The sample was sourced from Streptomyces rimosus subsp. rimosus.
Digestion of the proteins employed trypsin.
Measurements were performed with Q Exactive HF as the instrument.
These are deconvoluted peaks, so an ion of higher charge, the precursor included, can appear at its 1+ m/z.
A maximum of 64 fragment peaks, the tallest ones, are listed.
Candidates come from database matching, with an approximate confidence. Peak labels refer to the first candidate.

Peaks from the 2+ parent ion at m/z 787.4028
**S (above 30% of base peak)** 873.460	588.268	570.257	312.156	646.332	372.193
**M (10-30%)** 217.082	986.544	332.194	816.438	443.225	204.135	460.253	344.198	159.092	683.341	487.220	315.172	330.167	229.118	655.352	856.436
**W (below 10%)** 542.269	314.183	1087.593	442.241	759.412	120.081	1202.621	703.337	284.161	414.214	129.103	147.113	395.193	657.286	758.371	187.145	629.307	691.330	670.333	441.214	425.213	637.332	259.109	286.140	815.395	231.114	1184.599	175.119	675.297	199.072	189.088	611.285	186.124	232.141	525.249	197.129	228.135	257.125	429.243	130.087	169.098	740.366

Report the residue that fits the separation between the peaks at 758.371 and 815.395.
Gap of 57.024 observed, consistent with residue mass 57.021 for glycine (G).

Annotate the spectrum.
147.11 y1 +K, 204.14 y2 +G, 332.19 y3 +Q, 460.25 y4 +Q, 646.33 y5 +W, 759.41 y6 +L, 816.44 y7 +G, 873.46 y8 +G, 986.54 y9 +L, 1087.59 y10 +T, 1202.62 y11 +D, 259.11 b2 +[Gln->pyro-Glu]-QF, 372.19 b3 +I, 487.22 b4 +D, 588.27 b5 +T, 758.37 b7 +LG, 815.40 b8 +G, 129.10 y1-H2O, 130.09 y1-NH3, 186.12 y2-H2O, 314.18 y3-H2O, 442.24 y4-H2O, 443.23 y4-NH3, 629.31 y5-NH3, 856.44 y8-NH3, 1184.60 y11-H2O, 570.26 b5-H2O, 683.34 b6-H2O, 740.37 b7-H2O, 231.11 a2, 344.20 a3, 189.09 int(DT-CO), 199.07 int(DT-H2O), 217.08 int(DT), 228.14 int(LGG), 229.12 int(ID), 257.13 int(QQ), 312.16 int(IDT-H2O), 330.17 int(IDT), 414.21 int(GGLW), 120.08 imm. F, 159.09 imm. W

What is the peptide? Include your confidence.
{"[Gln->pyro-Glu]-QFIDTLGGLWQQGK": "99%"}

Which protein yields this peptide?
NAD(P)H dehydrogenase (Quinone) (SRIMR7_17385, A0ABY3Z0U8), residues 111 to 124.